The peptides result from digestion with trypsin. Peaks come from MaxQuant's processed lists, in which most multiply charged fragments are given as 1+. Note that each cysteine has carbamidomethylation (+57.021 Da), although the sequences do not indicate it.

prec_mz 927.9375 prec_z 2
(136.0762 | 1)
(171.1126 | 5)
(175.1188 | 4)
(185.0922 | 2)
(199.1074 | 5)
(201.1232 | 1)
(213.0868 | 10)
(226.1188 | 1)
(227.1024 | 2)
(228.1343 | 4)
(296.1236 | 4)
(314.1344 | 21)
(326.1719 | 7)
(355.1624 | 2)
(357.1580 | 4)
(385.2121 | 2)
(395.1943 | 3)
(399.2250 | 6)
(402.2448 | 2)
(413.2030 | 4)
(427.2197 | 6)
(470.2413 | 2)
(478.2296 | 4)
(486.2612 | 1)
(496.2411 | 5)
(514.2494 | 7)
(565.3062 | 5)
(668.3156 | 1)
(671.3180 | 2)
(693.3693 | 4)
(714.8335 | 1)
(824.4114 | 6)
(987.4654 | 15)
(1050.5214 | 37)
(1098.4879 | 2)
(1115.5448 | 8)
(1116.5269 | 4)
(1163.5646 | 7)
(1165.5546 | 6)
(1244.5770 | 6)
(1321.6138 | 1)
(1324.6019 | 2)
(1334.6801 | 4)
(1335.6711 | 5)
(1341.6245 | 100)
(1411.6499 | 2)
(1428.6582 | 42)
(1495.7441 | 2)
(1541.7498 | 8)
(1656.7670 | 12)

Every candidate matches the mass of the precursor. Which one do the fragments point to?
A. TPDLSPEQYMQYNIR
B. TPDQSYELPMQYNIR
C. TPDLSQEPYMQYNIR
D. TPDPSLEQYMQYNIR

Candidate A. Match counts for b and y ions: 18 for A, 10 for B, 16 for C and 12 for D.

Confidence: secure, 99%
Peak labels:
| m/z | ion |
|---|---|
| 136.0762 | imm. Y |
| 171.1126 | a2 |
| 175.1188 | y1 |
| 185.0922 | internal SP |
| 199.1074 | b2 |
| 201.1232 | internal LS |
| 213.0868 | internal PD |
| 227.1024 | internal PE |
| 228.1343 | internal NI |
| 296.1236 | b3-H2O |
| 314.1344 | b3 |
| 326.1719 | internal PDL |
| 355.1624 | internal PEQ |
| 399.2250 | a4 |
| 402.2448 | y3 |
| 413.2030 | internal PDLS |
| 427.2197 | b4 |
| 496.2411 | b5-H2O |
| 514.2494 | b5 |
| 565.3062 | y4 |
| 671.3180 | y10++ |
| 693.3693 | y5 |
| 714.8335 | y11++ |
| 824.4114 | y6 |
| 987.4654 | y7 |
| 1098.4879 | y8-NH3 |
| 1115.5448 | y8 |
| 1244.5770 | y9 |
| 1324.6019 | y10-NH3 |
| 1341.6245 | y10 |
| 1411.6499 | y11-NH3 |
| 1428.6582 | y11 |
| 1541.7498 | y12 |
| 1656.7670 | y13 |